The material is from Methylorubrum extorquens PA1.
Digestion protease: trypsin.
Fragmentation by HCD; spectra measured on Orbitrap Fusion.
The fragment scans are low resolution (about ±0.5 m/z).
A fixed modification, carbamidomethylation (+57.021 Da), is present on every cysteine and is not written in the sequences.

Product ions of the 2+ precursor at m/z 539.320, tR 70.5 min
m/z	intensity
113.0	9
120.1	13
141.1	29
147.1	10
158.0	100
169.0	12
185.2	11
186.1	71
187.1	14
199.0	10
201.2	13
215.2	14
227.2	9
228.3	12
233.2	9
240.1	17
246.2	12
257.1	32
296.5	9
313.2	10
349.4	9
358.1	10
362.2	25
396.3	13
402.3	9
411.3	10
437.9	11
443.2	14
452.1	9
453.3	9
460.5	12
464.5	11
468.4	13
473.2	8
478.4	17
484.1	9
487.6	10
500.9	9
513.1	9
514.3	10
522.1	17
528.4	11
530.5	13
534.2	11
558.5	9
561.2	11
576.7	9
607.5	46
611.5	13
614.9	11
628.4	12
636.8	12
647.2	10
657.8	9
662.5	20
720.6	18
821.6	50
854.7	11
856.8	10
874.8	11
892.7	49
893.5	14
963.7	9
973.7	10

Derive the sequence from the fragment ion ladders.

The precursor ion (m/z 539.320, charge 2+) has a neutral mass of 1076.625 Da.

Take water plus a proton (19.018) as the start and read the y series from the C-terminus:
y1 147.1: +128.1 = K/Q
y2 246.2: +99.1 = V
y4 460.5: +214.3 = a gap, perhaps D + V, or L/I + T
y5 607.5: +147.0 = F
y6 720.6: +113.1 = L/I
y7 821.6: +101.0 = T
y8 892.7: +71.1 = A
y9 963.7: +71.0 = A
Between the last y ion and the whole peptide (MH+): 113.9 = N

The b ladder begins at 1.007 (a proton) and is read from the N-terminus:
b2 186.1: +185.1 = a gap, perhaps A + N, or G + K/Q
b3 257.1: +71.0 = A
b4 358.1: +101.0 = T

Partial sequence: NAATLF(214.3 Da)V(K/Q). Leu and Ile weigh the same, so both are written L.

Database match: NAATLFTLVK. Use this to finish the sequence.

214.3 Da is TL, whose residues add up to 214.132.
Peptide mass: 1076.623 Da (calculated).

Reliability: 99%
Peak labels: [(147.1, "y1 +K"), (246.2, "y2 +V"), (460.5, "y4 +TL"), (607.5, "y5 +F"), (720.6, "y6 +L"), (821.6, "y7 +T"), (411.3, "y7++"), (892.7, "y8 +A"), (963.7, "y9 +A"), (186.1, "b2 +NA"), (257.1, "b3 +A"), (358.1, "b4 +T"), (228.3, "y2-H2O"), (169.0, "b2-NH3"), (240.1, "b3-NH3"), (453.3, "b5-H2O"), (158.0, "a2"), (530.5, "p-H2O++"), (120.1, "imm(F)"), (893.5, "y8 isotope")]